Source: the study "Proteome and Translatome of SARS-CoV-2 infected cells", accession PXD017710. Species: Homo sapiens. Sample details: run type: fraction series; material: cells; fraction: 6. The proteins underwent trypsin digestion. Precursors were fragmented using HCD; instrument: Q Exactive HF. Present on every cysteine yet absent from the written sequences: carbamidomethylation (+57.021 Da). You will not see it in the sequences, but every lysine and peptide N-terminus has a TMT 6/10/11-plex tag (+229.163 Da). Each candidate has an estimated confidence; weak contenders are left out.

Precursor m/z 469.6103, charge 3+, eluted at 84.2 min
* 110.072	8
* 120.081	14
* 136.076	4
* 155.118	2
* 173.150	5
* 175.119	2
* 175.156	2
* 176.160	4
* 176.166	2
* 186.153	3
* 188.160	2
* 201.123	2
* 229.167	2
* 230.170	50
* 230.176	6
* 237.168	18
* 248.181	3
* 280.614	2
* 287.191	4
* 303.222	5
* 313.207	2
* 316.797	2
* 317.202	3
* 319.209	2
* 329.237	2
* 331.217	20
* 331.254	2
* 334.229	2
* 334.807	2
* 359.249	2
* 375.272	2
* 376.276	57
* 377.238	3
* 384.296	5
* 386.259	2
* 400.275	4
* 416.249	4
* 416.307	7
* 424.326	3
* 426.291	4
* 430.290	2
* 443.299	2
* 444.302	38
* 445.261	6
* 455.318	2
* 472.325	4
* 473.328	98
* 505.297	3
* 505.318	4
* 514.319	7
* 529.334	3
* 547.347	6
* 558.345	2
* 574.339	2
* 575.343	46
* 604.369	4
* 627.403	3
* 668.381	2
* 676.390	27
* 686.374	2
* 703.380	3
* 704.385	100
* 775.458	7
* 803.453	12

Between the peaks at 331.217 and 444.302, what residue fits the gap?
The spacing of 113.085 matches leucine or isoleucine (L/I), whose residue mass is 113.084.

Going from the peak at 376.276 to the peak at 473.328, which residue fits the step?
gap=97.052; residue=proline (P); residue mass=97.053

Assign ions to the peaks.
cleaved tag = 230.170; y2++ = 237.168; a1 = 303.222; b1 = 331.217; y1-NH3 = 359.249; y1 = 376.276; a2 = 416.307; b2-H2O = 426.291; b2 = 444.302; y2-H2O = 455.318; y2 = 473.328; a3 = 547.347; b3 = 575.343; y3 = 604.369; a4 = 676.390; b4-H2O = 686.374; b4 = 704.385; a5 = 775.458; b5 = 803.453

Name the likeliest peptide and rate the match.
#1 TLMEVMPK 0.99

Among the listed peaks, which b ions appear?
b1, b2, b3, b4 and b5.

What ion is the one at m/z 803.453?
That's b5 at m/z 803.453, in other words the first 5 residues (TLMEV), charge 1+.